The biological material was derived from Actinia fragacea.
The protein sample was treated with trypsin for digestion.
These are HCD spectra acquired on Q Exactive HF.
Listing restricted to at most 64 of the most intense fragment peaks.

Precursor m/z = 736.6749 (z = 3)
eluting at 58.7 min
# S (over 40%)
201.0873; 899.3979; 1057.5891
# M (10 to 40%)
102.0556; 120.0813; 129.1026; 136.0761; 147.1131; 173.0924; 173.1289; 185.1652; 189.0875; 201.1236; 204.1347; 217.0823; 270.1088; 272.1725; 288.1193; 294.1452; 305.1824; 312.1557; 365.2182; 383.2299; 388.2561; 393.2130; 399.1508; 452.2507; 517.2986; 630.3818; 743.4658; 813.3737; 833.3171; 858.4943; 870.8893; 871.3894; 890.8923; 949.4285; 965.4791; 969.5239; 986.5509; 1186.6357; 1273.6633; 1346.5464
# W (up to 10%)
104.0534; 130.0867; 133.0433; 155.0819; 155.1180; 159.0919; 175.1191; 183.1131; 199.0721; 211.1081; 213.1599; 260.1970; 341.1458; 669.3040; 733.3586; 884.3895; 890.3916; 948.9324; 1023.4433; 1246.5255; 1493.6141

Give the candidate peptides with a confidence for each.
[-17.0265]-QVTVGDC[+57.0215]NTERPGMIDFTGK (high, 99%)

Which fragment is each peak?
imm(E)	102.0556
imm(M)	104.0534
imm(F)	120.0813
y1-H2O	129.1026
y1-NH3	130.0867
imm(C(cam))	133.0433
y1	147.1131
a2	183.1131
y2	204.1347
b2	211.1081
b3-H2O	294.1452
y3	305.1824
b3	312.1557
b4-H2O	393.2130
y4	452.2507
y13^2	733.3586
y14^2	813.3737
y15^2	870.8893
y15^2 iso1	871.3894
y16-H2O^2	890.3916
y16-NH3^2	890.8923
y16^2	899.3979
y17^2	948.9324
y17^2 iso1	949.4285
y9	965.4791

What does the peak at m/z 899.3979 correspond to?
You are looking at y16^2 at m/z 899.3979, which corresponds to the last 16 residues (GDCNTERPGMIDFTGK), charge 2+.

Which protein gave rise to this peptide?
Acyl-CoA-binding protein-like (LOC116298362, A0A6P8I5E6, Actinia tenebrosa), residues 33 to 52.